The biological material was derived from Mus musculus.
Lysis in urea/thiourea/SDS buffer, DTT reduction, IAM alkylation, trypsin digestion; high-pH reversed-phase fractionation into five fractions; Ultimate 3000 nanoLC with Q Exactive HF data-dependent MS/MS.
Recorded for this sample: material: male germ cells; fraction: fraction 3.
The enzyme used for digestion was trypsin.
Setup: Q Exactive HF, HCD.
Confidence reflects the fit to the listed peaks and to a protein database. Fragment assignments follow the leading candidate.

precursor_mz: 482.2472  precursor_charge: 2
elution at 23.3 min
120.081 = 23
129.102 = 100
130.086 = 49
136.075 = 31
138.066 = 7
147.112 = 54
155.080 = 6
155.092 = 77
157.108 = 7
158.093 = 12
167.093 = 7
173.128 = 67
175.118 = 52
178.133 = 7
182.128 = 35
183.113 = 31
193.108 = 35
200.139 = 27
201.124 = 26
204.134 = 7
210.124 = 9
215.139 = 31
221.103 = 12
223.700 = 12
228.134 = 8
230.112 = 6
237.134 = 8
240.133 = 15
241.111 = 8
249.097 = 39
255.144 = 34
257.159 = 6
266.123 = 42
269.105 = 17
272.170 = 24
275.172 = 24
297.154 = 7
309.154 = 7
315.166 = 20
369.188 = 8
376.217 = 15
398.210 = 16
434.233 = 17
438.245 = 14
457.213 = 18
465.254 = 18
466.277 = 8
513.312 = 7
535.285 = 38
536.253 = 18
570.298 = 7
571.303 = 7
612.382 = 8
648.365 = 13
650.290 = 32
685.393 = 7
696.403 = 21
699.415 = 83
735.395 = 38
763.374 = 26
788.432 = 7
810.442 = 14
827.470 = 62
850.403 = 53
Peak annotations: 147.112 y1, 275.172 y2, 376.217 y3, 536.253 y4, 650.290 y5, 763.374 y6, 850.403 y7, 201.124 b2, 129.102 y1-18, 130.086 y1-17, 257.159 y2-18, 183.113 b2-18, 173.128 a2, 297.154 internal SLN-18, 315.166 internal SLN
Peptide call: ISLNC[Carbamidomethyl]TQK (near certain)
Theoretical neutral mass: 962.4855 Da | Bond coverage: 7 of 7 | Neutral mass: 962.480 Da
Probable second peptide in the scan: HQSVQLPR, 2+, precursor 482.77. Ions: 175.118 y1, 266.123 b2, 272.170 y2, 513.312 y4, 612.382 y5, 699.415 y6, 827.470 y7